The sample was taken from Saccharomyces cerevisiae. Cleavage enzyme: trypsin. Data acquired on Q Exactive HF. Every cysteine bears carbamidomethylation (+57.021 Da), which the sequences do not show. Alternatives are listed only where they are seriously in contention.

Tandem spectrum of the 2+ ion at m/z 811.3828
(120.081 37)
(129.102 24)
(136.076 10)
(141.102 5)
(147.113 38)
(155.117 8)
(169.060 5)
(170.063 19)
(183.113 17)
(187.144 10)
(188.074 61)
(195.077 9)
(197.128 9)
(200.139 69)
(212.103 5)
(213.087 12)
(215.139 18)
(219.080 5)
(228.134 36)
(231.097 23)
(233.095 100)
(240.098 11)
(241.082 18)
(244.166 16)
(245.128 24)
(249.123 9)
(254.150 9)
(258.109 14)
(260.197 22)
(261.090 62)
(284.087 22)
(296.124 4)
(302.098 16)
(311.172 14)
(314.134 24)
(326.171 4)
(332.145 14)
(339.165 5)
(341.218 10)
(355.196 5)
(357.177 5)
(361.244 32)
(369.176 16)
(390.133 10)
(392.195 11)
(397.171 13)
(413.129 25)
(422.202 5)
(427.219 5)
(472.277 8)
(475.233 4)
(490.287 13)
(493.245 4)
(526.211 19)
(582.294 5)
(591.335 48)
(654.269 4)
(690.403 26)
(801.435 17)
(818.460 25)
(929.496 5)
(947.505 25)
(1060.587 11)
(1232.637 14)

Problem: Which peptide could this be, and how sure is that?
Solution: MEEGDLEQVTETLK
How sure: 99%

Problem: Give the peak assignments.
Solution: 129.102 = y1-H2O, 147.113 = y1, 233.095 = a2, 260.197 = y2, 261.090 = b2, 284.087 = int. EGD-H2O, 302.098 = int. EGD, 314.134 = int. TET-H2O, 332.145 = int. TET, 339.165 = int. EQV-H2O, 357.177 = int. EQV, 361.244 = y3, 390.133 = b3, 472.277 = y4-H2O, 490.287 = y4, 591.335 = y5, 690.403 = y6, 801.435 = y7-NH3, 818.460 = y7, 929.496 = y8-H2O, 947.505 = y8, 1060.587 = y9, 1232.637 = y11